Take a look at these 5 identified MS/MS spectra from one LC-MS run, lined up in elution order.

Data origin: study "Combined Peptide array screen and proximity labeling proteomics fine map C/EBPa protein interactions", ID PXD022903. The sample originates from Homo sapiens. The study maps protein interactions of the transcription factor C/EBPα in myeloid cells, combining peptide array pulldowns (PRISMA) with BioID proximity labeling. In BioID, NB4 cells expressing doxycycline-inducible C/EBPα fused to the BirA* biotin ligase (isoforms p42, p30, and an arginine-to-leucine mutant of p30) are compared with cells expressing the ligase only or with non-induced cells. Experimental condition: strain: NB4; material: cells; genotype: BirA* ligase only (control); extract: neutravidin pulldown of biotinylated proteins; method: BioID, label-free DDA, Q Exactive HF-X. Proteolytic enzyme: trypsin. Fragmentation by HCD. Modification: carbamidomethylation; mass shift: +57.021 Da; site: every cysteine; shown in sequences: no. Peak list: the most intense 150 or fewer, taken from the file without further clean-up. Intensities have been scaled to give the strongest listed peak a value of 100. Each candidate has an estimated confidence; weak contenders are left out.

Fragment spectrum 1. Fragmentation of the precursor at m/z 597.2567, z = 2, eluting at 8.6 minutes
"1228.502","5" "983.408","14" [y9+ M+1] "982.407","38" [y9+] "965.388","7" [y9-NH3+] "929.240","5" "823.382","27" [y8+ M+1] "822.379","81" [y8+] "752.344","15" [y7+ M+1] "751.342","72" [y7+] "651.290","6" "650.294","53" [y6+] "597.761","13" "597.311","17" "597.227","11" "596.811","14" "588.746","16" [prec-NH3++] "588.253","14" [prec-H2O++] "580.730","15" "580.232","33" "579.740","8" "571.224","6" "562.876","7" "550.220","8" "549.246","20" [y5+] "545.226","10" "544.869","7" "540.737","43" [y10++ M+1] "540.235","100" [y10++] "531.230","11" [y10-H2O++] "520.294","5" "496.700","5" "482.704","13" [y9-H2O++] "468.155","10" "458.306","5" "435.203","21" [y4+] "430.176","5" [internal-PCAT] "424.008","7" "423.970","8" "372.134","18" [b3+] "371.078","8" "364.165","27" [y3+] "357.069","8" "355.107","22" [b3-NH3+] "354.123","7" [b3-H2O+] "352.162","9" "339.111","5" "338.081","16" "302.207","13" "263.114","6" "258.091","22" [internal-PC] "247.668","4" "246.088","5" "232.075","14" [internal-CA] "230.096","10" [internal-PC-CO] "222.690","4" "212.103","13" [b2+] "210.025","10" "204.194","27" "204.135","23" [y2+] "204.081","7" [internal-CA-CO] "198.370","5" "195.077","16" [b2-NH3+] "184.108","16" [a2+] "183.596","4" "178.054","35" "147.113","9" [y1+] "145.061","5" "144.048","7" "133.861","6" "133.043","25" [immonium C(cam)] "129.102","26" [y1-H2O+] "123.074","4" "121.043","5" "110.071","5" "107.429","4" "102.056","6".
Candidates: {"NPCATTNACGK": "99%"}
Theoretical neutral mass: 1192.4965 Da
Precursor error: +2.0 ppm
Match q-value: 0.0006

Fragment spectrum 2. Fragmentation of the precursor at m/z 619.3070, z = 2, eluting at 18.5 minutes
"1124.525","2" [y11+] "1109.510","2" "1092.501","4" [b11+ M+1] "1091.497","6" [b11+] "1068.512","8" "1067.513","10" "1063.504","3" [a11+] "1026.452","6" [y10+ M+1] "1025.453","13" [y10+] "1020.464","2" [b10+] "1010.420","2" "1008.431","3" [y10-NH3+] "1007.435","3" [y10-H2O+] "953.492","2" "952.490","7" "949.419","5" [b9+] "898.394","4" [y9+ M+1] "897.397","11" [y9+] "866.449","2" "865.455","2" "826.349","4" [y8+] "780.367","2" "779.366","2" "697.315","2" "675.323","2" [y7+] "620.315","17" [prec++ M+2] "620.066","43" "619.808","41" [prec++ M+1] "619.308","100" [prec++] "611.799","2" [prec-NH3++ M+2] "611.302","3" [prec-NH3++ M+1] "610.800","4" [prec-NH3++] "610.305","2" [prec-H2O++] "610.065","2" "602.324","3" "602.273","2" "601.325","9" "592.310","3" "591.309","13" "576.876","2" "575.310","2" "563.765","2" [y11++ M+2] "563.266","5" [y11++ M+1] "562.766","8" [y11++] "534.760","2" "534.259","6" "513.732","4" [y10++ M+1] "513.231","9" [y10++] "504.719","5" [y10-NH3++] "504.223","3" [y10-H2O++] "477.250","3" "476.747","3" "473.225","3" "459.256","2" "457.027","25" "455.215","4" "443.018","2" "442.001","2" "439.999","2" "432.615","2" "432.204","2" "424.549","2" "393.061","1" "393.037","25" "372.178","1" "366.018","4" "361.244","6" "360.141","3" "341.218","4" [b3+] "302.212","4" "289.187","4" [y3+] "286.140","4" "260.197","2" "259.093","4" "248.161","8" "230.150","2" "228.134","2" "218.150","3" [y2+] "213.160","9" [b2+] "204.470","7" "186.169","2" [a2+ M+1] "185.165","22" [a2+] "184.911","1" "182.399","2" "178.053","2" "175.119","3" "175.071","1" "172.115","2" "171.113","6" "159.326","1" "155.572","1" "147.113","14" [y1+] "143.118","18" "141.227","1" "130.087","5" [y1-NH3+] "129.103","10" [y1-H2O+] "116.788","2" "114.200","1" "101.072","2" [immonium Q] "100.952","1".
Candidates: {"IVQAEGEAEAAK and a sodium ion in place of a proton (+21.982 Da), position not fixed by the fragments": "90%"}

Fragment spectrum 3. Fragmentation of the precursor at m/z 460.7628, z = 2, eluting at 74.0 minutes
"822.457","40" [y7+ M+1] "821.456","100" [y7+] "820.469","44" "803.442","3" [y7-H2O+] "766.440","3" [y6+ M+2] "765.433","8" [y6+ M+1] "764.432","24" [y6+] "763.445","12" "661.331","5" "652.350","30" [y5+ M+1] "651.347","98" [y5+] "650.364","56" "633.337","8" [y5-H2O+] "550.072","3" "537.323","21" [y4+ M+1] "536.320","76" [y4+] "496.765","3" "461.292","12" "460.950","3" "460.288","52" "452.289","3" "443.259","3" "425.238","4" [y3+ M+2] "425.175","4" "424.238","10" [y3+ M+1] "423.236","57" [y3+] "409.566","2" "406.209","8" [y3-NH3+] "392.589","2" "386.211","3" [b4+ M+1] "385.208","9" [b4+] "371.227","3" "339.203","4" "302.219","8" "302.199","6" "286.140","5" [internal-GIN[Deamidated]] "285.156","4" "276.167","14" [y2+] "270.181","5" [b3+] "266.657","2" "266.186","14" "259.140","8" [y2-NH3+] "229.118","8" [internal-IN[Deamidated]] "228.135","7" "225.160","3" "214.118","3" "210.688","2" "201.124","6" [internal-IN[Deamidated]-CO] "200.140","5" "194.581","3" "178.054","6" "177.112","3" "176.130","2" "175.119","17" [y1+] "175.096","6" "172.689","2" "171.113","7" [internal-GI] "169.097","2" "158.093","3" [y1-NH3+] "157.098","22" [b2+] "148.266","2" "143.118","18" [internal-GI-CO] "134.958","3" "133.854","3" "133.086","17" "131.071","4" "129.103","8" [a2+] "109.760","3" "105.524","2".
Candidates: {"VGIN[Deamidated]IFTR": "99%"}
Theoretical neutral mass: 919.5127 Da
Precursor error: -1.8 ppm
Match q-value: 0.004

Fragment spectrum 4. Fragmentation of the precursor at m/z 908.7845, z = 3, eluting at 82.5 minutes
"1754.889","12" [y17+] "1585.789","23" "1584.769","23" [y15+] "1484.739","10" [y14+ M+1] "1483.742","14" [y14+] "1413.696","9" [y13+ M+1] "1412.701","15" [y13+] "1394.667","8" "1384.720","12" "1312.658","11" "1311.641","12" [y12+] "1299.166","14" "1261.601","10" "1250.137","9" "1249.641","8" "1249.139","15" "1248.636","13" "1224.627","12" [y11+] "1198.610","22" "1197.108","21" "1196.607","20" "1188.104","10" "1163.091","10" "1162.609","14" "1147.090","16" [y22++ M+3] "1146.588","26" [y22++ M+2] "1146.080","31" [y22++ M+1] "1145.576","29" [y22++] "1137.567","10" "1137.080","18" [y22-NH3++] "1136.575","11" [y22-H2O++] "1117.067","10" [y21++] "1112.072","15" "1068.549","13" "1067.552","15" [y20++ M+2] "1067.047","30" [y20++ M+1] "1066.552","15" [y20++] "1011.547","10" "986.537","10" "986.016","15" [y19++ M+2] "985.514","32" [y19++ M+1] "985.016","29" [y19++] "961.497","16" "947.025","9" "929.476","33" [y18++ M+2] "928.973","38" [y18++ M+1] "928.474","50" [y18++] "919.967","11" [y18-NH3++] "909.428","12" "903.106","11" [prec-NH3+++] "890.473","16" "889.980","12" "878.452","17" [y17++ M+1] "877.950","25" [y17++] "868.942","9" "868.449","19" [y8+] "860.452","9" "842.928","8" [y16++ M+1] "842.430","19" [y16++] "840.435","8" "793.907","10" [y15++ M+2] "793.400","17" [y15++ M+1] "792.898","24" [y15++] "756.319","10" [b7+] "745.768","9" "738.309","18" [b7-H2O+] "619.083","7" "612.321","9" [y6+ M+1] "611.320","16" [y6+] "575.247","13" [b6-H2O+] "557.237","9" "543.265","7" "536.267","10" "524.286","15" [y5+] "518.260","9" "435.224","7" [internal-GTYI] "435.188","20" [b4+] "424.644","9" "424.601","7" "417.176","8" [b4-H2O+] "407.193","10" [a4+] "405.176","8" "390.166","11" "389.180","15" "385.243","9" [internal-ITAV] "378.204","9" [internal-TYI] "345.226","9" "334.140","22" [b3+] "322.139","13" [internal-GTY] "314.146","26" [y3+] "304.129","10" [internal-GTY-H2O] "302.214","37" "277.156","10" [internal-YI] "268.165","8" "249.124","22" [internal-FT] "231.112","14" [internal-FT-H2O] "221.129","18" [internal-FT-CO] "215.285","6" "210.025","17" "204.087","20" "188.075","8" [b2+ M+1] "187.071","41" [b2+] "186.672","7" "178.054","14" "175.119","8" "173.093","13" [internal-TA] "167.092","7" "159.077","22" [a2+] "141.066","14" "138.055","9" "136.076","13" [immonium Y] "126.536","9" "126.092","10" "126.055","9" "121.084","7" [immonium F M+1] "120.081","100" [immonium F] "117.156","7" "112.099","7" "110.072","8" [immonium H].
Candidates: {"GEFTGTYITAVTATSNEIKESPLHGT": "99%"}
Theoretical neutral mass: 2723.3290 Da
Precursor error: +1.0 ppm
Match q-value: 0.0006

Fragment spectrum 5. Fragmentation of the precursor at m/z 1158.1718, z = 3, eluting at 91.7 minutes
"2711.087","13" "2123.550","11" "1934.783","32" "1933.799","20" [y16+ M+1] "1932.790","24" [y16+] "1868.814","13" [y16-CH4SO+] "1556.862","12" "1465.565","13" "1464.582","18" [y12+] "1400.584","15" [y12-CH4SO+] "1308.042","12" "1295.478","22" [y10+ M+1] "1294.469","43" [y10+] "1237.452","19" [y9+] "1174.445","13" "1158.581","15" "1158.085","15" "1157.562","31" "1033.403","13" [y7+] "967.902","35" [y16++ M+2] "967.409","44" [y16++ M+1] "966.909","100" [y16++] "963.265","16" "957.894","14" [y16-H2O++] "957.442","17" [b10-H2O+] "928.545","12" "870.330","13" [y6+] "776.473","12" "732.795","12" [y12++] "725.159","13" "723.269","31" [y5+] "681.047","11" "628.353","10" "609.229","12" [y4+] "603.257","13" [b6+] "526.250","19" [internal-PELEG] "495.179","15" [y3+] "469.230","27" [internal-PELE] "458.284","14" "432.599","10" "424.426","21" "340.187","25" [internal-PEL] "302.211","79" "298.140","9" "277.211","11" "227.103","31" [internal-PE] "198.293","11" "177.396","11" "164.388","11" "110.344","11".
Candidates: {"SMQQGAATTVYCAAVPELEGLGGM[Oxidation]YFNNCCR at M+1": "90%"}
Theoretical neutral mass: 3470.4822 Da
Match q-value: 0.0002